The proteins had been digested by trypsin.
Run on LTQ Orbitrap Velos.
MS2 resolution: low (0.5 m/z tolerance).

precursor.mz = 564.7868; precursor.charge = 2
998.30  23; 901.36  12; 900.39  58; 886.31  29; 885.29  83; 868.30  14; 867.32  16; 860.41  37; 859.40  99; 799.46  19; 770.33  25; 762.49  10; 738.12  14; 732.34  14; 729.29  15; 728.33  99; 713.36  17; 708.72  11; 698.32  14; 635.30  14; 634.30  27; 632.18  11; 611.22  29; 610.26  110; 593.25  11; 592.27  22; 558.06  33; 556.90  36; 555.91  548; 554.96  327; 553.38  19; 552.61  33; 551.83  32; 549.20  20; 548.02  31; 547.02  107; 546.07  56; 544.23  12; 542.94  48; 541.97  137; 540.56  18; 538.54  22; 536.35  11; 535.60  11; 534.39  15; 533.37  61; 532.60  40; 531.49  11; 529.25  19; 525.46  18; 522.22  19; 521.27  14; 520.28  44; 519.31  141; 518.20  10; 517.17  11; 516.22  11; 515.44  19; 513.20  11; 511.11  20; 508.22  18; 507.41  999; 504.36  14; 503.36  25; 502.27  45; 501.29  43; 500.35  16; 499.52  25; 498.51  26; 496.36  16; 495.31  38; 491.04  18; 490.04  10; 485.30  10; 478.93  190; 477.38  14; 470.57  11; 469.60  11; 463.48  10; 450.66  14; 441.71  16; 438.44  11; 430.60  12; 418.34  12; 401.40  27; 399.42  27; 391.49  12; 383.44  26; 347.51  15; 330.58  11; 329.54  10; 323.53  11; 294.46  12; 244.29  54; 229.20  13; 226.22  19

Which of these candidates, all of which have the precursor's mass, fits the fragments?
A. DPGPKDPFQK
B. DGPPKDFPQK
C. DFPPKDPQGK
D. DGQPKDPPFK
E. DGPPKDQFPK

E, peptide DGPPKDQFPK. b and y ion matches: 8 for A, 9 for B, 4 for C, 6 for D and 13 for E.

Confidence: 0.99
Ion assignments: y2+ (244.29), y4+ (519.31), y5+ (634.30), y7+ (859.40), y8++ (478.93), y9++ (507.41), b5+ (495.31), b6+ (610.26), b8+ (885.29), y4-H2O+ (501.29), y4-NH3+ (502.27), b6-H2O+ (592.27), precursor-H2O++ (555.91), b5+ isotope (496.36), y4+ isotope (520.28), b6+ isotope (611.22), y5+ isotope (635.30), y7+ isotope (860.41), b8+ isotope (886.31)